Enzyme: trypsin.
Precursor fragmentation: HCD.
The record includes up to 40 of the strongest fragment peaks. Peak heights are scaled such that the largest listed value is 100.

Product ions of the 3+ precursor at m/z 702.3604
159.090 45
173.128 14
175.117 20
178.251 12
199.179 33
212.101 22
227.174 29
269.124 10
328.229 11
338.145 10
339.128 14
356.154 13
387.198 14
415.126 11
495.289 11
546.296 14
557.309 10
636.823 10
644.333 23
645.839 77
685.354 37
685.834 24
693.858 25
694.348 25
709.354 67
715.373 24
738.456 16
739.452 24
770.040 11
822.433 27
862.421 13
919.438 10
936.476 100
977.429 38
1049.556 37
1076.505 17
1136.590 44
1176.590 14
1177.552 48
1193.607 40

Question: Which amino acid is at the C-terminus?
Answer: Arginine [R].

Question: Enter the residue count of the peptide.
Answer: Its length is 18 residues.

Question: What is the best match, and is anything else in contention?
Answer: LDNVMKNPGSINIYEIER (confidence 99%)

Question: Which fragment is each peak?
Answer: 936.476 -> y7, 645.839 -> y11++, 709.354 -> y5, 1136.590 -> y9, 1193.607 -> y10, 1049.556 -> y8, 822.433 -> y6, 693.858 -> y12-H2O++, 694.348 -> y12-NH3++, 212.101 -> internal-NP, 175.117 -> y1, 1176.590 -> y10-NH3, 546.296 -> y4, 356.154 -> internal-NPGS, 269.124 -> internal-NPG, 636.823 -> y11-H2O++, 919.438 -> y7-NH3

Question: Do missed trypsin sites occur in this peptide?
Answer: 1 missed, following K6.